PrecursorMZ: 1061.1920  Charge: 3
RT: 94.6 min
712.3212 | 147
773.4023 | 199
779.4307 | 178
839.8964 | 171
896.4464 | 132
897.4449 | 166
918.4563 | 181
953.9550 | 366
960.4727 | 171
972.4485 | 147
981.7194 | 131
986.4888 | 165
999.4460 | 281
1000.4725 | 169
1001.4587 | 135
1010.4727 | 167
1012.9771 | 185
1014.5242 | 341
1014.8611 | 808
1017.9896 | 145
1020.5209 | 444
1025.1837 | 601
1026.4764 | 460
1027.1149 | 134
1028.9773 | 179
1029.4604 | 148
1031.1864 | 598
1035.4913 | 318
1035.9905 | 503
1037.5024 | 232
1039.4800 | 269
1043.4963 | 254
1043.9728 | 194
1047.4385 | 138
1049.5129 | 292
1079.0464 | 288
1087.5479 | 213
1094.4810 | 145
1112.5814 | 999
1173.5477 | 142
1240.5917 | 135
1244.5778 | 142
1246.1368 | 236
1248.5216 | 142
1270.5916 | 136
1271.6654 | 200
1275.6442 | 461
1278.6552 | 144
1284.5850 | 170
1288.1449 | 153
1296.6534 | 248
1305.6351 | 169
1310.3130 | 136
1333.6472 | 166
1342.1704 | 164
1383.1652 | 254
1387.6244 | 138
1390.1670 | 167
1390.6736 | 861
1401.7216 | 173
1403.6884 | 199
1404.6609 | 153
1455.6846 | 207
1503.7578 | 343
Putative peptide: QRDTEM(+15.99)GQQSLLFQIDYPEIAEGIMPR (prob. 0.90)
Modified residues: oxidation on M6
From protein: Splicing factor 3A subunit 2 (Sf3a2, Q62203)
Organism: Mus musculus
Observed mass: 3180.554 Da
Peak labels: y7 = 773.40, b14^2 = 839.90, b15^2 = 896.45, b16^2 = 953.96, b17-H2O^2 = 1026.48, b17^2 = 1035.49, b17^2 isotope = 1035.99, y10 = 1112.58, b21^2 = 1240.59, y11 = 1275.64, b23^2 = 1333.65, y24-NH3^2 = 1383.17, b24^2 = 1390.17, y12 = 1390.67, b25^2 = 1455.68, y13 = 1503.76

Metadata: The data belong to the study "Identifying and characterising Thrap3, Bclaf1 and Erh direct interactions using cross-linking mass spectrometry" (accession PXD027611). The sample comes from Mus musculus. Experimental condition: strain: mouse embryonic stem cells; material: nuclear extract; treatment: DSSO cross-linking; extract: anti-ARID1A immunoprecipitation, high-pH reversed-phase fractionated. The enzyme used for digestion was trypsin. Fragmentation: CID; instrument: Orbitrap Fusion Lumos.